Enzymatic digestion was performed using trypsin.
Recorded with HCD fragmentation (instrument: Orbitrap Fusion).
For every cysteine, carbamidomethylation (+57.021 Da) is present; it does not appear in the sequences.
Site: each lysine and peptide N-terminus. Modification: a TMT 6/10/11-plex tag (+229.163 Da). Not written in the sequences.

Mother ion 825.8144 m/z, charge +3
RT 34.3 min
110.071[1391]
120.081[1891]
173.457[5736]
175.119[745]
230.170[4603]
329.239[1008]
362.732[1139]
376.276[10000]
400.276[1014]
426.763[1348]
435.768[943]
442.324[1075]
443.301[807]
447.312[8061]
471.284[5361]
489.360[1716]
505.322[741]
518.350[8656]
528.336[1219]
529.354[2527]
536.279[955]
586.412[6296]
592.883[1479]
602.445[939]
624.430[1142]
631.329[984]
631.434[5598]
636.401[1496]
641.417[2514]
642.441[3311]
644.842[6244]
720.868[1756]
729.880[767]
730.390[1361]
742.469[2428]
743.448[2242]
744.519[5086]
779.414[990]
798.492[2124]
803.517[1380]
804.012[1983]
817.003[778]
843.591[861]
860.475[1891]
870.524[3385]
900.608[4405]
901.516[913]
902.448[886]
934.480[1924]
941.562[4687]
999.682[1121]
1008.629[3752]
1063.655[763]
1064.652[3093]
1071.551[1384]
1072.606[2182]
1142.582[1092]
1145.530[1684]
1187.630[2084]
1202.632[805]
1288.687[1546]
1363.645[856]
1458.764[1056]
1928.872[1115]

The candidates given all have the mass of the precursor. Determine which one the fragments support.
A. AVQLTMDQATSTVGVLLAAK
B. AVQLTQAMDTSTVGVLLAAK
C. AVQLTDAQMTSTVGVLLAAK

B fits best. Ion types: b and y; matched: 14 for A, 17 for B and 14 for C.

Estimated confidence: firm
Marked peaks: 230.170: intact tag; 376.276: y1; 400.276: b2; 447.312: y2; 518.350: y3; 528.336: b3; 631.434: y4; 641.417: b4; 742.469: b5; 744.519: y5; 843.591: y6; 870.524: b6; 900.608: y7; 941.562: b7; 999.682: y8; 1072.606: b8; 1187.630: b9; 1288.687: b10